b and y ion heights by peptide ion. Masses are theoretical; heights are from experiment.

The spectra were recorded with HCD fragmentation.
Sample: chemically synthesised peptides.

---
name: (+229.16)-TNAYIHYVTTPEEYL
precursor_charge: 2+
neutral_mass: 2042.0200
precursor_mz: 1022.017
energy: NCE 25
x: [132.1019,295.1652,331.2179,424.2078,445.2608,516.2979,546.7874,596.3217,646.8455,650.3032,679.3613,697.3693,751.3509,792.4453,810.4170,852.3986,856.9119,874.9383,929.5042,951.4670,956.4700,1092.5675,1114.5303,1191.6360,1251.5892,1292.6836,1364.6732,1393.7313]
y: [2,2,2,4,2,3,27,30,18,100,46,22,18,28,27,8,2,80,29,5,56,25,4,34,6,15,2,27]
annotation: ["y1","y2","b1","y3","b2","b3","b7^2+","b8^2+","b9^2+","y5","b4","b10^2+","y6","b5","b12^2+","y7","y14^2+","b13^2+","b6","y8","b14^2+","b7","y9","b8","y10","b9","y11","b10"]

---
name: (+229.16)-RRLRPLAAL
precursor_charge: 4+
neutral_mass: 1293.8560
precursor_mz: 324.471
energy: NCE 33
x: [132.1019,193.6393,203.1390,271.1907,271.6898,303.5416,303.8713,341.2363,364.9154,377.2527,386.2713,388.5944,406.2824,454.8088,511.3509,546.8694]
y: [37,3,5,3,5,11,7,98,100,2,5,21,7,13,65,56]
annotation: ["y1","b1^2+","y2","b4^3+","b2^2+","b5^3+","y8^3+","b6^3+","b7^3+","y7^2+","b1","b8^3+","b4^2+","b5^2+","b6^2+","b7^2+"]

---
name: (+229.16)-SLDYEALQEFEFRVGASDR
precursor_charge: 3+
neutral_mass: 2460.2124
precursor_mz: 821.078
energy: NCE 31
x: [175.1190,454.2408,545.3132,592.2964,812.9075,837.4192,908.4563,958.9605,1144.0576]
y: [75,50,50,25,25,25,25,75,100]
annotation: ["y1","y8^2+","b3","y10^2+","y14^2+","b5","b6","y16^2+","b18^2+"]

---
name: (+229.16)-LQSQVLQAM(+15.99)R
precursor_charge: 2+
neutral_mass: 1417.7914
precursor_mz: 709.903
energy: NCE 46
x: [175.1190,343.2543,471.3128,558.3448,686.4034,785.4719,898.5559,1026.6145,1097.6516]
y: [57,53,48,34,100,59,22,5,1]
annotation: ["y1","b1","b2","b3","b4","b5","b6","b7","b8"]

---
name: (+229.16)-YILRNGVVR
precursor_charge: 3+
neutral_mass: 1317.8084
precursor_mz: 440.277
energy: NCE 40
x: [175.1190,274.1874,350.7143,373.2558,388.2550,393.2336,407.2563,430.2773,445.2765,463.7983,473.7872,506.3176,523.3214,544.3202,619.4017,946.5671,1045.6356]
y: [100,17,2,5,10,79,4,30,9,8,33,65,14,36,19,2,2]
annotation: ["y1","y2","y6^2+","y3","b4^2+","b1","y7^2+","y4","b5^2+","y8^2+","b6^2+","b2","b7^2+","y5","b3","b6","b7"]

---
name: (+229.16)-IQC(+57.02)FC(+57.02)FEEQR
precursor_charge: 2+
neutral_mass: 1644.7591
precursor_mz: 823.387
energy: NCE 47
x: [175.1190,303.1775,343.2543,432.2201,471.3128,508.2187,561.2627,631.3435,708.3311,778.4119,868.3618,938.4426,1015.4302,1085.5110,1175.4608,1303.5194]
y: [100,78,80,19,89,2,7,65,7,23,5,13,4,2,2,1]
annotation: ["y1","y2","b1","y3","b2","y7^2+","y4","b3","y5","b4","y6","b5","y7","b6","y8","y9"]

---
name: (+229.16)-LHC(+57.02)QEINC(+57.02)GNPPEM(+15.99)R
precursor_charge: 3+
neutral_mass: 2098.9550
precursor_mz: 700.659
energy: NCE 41
x: [175.1190,240.6602,274.6285,320.6756,322.1544,323.1549,343.2543,384.7048,449.2261,451.1969,480.3132,505.7682,548.2497,562.7896,640.3438,642.8049,645.3025,759.3454,768.4024,816.3669,897.4450,976.3975,1090.4404,1124.5720]
y: [18,12,5,30,9,15,55,71,88,3,100,8,20,5,42,1,28,2,22,5,35,2,2,6]
annotation: ["y1","b2^2+","y4^2+","b3^2+","y2","y5^2+","b1","b4^2+","b5^2+","y3","b2","b6^2+","y4","b7^2+","b3","b8^2+","y5","y6","b4","y7","b5","y8","y9","b7"]